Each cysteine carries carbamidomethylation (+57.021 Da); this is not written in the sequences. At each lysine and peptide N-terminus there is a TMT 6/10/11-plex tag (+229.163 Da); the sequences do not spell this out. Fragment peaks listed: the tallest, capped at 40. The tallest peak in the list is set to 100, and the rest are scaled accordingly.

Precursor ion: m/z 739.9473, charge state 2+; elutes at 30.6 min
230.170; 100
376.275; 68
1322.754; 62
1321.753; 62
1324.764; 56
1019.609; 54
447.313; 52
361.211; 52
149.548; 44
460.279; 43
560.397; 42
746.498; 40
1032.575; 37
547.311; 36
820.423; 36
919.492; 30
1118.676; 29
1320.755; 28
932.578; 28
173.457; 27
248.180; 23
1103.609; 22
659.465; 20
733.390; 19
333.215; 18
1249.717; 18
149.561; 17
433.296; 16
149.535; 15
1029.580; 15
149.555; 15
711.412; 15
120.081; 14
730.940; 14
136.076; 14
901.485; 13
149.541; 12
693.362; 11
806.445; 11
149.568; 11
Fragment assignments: 230.17 whole tag | 333.22 a1 | 361.21 b1 | 376.28 y1 | 447.31 y2 | 460.28 b2 | 547.31 b3 | 560.40 y3 | 659.47 y4 | 730.94 precursor-H2O^2+ | 733.39 b4 | 746.50 y5 | 820.42 b5 | 901.49 b6-H2O | 919.49 b6 | 932.58 y6 | 1019.61 y7 | 1032.58 b7 | 1103.61 b8 | 1118.68 y8
Interpretation: MVSWSVIAK (secure, 99%)
Molecular formula: C63[13C]8H117N13[15N]2O16S | Theoretical neutral mass: 1477.8733 Da | Error: +4.6 ppm | Bonds covered: 8 of 8 | Order not fixed by the main ion series: none

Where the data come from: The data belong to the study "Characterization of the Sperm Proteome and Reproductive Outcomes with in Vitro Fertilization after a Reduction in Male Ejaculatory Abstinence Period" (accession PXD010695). Species of origin: Homo sapiens. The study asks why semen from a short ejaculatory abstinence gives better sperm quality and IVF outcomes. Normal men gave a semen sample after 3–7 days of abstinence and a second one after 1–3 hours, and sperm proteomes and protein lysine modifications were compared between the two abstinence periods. Sample details: material: sperm from semen; clinical group: normal. The peptides result from digestion with trypsin. How were the spectra acquired? On Orbitrap Fusion, using HCD.